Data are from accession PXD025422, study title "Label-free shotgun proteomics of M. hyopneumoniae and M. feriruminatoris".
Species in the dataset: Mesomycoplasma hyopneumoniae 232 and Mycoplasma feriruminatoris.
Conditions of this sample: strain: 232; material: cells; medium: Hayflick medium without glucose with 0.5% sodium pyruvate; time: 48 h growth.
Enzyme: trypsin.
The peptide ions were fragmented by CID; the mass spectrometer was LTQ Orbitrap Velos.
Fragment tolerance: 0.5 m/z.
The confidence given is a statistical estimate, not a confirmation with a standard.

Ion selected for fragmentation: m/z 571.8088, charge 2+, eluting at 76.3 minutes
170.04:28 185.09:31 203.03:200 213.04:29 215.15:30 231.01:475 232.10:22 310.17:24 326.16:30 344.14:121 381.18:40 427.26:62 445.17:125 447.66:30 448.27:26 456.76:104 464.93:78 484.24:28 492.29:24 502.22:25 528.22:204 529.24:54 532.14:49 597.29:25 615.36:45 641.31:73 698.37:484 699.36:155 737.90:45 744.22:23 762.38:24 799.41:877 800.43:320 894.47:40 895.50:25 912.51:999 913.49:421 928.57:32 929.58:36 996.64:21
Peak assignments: {"y2 +YK": 310.17, "y3 +A": 381.18, "y4 +F": 528.22, "y5 +I": 641.31, "y6 +G": 698.37, "y7 +T": 799.41, "y8 +I": 912.51, "y8^2+": 456.76, "b2 +TE": 231.01, "b3 +I": 344.14, "b4 +T": 445.17, "b5 +G": 502.22, "b6 +I": 615.36, "b7 +F": 762.38, "y8-H2O": 894.47, "b2-H2O": 213.04, "b3-H2O": 326.16, "b4-H2O": 427.26, "b5-H2O": 484.24, "b6-H2O": 597.29, "a2": 203.03, "y4 13C": 529.24, "y6 13C": 699.36, "y7 13C": 800.43, "y8 13C": 913.49}
Hits:
1. TEITGIFAYK: 0.99
Mods: none; Elemental formula: C54H83N11O16; Monoisotopic mass: 1141.6019 Da; Explained intensity: 91%; Bond coverage: 7 of 9; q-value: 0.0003; Organism: Mesomycoplasma hyopneumoniae; Neutral mass: 1141.603 Da; Order not shown by the fragments: T1-E2, Y9-K10